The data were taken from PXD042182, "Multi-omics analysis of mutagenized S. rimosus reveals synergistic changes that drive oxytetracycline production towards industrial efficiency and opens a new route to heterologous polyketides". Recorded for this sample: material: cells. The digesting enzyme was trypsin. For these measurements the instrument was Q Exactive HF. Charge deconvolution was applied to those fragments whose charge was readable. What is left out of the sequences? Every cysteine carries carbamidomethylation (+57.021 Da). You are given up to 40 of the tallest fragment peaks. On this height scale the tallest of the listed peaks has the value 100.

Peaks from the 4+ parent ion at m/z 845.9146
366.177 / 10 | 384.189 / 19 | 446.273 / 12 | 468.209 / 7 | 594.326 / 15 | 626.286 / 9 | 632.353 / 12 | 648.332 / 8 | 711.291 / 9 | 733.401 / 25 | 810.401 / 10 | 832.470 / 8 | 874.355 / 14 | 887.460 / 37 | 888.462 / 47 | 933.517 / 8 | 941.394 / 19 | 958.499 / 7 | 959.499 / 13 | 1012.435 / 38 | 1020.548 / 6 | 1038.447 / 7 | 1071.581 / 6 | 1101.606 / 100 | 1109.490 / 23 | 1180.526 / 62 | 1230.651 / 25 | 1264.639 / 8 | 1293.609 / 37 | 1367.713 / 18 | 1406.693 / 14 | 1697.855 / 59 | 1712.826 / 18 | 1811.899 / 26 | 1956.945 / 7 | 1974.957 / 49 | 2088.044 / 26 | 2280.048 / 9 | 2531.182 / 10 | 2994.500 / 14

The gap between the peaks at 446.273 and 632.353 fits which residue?
Gap: 186.080 | Match: tryptophan (W) | Residue mass: 186.079

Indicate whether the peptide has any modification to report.
No modification to report.

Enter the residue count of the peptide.
31 residues in total.

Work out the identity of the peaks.
1101.606 [y10+]; 1180.526 [b12+]; 1974.957 [y17+]; 1012.435 [b10+]; 1293.609 [b13+]; 2088.044 [y18+]; 1811.899 [y16+]; 733.401 [y6+]; 1230.651 [y11+]; 1109.490 [b11+]; 941.394 [b9+]; 1367.713 [y12+]; 1712.826 [y15+]; 1406.693 [b14+]; 2994.500 [y27+]; 446.273 [y4+]; 632.353 [y5+]; 810.401 [y29++++]; 2531.182 [b24-H2O+]; 626.286 [internal PDRADA]; 2280.048 [b21+]; 933.517 [y8+]; 832.470 [y7+]; 1956.945 [y17-H2O+]

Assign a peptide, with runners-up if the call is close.
AAEDPDRADAPALLYVDETHEPATVTWSALR (0.99)